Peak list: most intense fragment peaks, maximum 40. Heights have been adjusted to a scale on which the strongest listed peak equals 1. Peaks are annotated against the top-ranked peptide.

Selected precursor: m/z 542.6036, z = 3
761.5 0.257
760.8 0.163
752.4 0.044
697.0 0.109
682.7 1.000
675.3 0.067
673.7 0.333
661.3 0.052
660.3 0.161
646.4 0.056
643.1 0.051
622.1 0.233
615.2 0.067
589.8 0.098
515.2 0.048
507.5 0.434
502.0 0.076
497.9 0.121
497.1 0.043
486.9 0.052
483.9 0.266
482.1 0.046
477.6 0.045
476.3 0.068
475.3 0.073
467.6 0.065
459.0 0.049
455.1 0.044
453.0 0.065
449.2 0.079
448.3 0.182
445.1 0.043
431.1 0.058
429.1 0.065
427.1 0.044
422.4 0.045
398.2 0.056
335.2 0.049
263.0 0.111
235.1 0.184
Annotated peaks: 682.7 y11++, 483.9 y8++, 235.1 a2+, 448.3 y4+, 760.8 b12++, 660.3 b5+, 263.0 b2+, 697.0 b11++, 589.8 b9++, 675.3 y6+, 646.4 b10++, 661.3 b5+ iso1, 335.2 y3+
Likeliest peptide: DFPNWYQQVLTKS
Confidence in the match: 99%
Precursor error: +0.3 ppm
Bonds covered: 7 of 12
Protein: Putative proline--tRNA ligase C19C7.06 (prs1, O60155)
Observed mass: 1624.789 Da
Order taken from the database: D1-F2, P3-W5, Y6-Q7, Q8-V9

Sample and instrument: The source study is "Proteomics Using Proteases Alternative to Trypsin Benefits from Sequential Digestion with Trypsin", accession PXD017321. Origin (species): Schizosaccharomyces pombe OY26. Sample conditions: strain: oy26; material: whole cell lysate; extract: in-gel digest with AspN. Digested with Asp-N. How were the spectra acquired? On LTQ Orbitrap Elite, using CID. Fragment tolerance: 0.5 m/z.